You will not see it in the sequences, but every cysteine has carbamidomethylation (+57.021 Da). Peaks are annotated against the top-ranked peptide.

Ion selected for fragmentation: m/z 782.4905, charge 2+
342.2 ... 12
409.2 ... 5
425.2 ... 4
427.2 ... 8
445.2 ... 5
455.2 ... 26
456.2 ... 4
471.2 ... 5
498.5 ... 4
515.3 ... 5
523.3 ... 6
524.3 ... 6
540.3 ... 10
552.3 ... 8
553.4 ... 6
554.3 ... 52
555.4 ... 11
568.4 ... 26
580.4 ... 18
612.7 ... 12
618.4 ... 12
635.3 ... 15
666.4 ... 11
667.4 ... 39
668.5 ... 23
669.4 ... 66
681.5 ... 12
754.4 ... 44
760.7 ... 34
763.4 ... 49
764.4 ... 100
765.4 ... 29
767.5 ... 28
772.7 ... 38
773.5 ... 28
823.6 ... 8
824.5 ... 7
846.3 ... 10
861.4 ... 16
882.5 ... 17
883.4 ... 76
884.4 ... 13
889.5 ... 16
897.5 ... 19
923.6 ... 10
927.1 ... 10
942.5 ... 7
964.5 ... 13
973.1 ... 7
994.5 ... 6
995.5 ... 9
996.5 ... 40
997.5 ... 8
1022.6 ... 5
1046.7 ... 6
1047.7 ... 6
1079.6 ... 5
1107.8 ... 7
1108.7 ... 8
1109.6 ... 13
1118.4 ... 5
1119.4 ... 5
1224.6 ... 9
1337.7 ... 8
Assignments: 580.4 y5; 667.4 y6; 883.4 y8; 996.5 y9; 1109.6 y10; 1224.6 y11; 1337.7 y12; 669.4 y12 2+; 455.2 b4; 568.4 b5; 681.5 b6; 897.5 b8; 427.2 a4; 540.3 a5; 456.2 b4 M+1; 884.4 y8 M+1; 997.5 y9 M+1
Sequence: IILDLISESPIK[Label:2H(4)]GR[Label:13C(6)], 0.99
Mods: a SILAC label on K12 and a heavy SILAC label on R14
Elemental formula: C64[13C]6H120[2H]4N18O21
Calculated mass: 1562.9641 Da
Precursor mass error: +1.5 ppm
Backbone bonds with an ion: 7 of 13
Organism: Homo sapiens
Measured neutral mass: 1562.966 Da

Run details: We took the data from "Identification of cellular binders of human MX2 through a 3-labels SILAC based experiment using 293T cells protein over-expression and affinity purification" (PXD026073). The biological material was derived from Homo sapiens. Sample conditions: strain: 293T; material: cell lysate; extract: streptavidin affinity purification. Proteolysis was carried out with trypsin. Instrument used: LTQ Orbitrap Velos. The fragment scans are low resolution (about ±0.5 m/z).